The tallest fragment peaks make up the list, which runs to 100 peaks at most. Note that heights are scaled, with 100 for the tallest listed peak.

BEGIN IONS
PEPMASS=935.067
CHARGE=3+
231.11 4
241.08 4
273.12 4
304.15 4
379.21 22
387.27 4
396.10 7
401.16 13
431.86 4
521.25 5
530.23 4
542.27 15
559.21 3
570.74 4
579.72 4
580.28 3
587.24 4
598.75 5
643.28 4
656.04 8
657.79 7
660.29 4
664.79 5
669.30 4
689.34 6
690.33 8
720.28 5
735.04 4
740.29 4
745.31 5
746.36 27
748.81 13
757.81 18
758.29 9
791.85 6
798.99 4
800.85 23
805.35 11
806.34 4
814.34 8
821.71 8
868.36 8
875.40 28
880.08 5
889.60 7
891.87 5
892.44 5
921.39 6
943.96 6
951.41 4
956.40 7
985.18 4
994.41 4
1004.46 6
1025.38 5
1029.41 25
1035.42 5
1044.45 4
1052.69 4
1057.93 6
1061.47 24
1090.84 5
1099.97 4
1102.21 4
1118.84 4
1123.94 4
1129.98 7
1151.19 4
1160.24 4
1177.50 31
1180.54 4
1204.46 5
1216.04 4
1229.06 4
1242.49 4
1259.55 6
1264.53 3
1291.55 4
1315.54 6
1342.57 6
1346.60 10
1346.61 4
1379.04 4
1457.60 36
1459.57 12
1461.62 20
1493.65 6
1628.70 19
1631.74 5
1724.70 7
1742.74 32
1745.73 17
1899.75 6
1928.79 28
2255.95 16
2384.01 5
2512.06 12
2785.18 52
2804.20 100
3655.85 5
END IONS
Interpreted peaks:
- y3, 379.21
- y4, 542.27
- y5, 689.34
- y6, 746.36
- y7, 875.40
- y8, 1004.46
- y9, 1061.47
- y12, 1346.60
- y13, 1461.62
- y15, 1631.74
- y20^2, 1099.97
- y21, 2255.95
- y22, 2384.01
- y24, 2512.06
- b14, 1342.57
- b15, 1457.60
- b16^2, 757.81
- b17^2, 814.34
- b18, 1742.74
- b20, 1928.79
- b21^2, 1029.41
- b22^2, 1057.93
- y9-17, 1044.45
- y12-18^2, 664.79
- y25-17^2, 1291.55
- b6-18, 530.23
- b16-18^2, 748.81
- b17-18^2, 805.35
- b18-18, 1724.70
- b19-17^2, 891.87
- b20-17^2, 956.40
- b24-17^2, 1204.46
Candidates: {"GFSGAQGEHGEDGLDGLDGEEGFYGFR": "99%"}
PTMs: none | Explained intensity: 43% | Source protein: Collagen alpha-5(VI) chain (Col6a5, A6H584) | Position in protein: 1487-1513

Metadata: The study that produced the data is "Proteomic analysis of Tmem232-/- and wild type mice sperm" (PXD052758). The specimen is from Mus musculus. Sample details: material: sperm from caudal epididymis; time: 8 weeks old; multiplexed genotypes: Tmem232 knockout and wild type. Proteins were digested with trypsin. Spectra were acquired on timsTOF Pro. Multiply charged fragments may be listed at their singly charged m/z, since the data were charge-deconvoluted.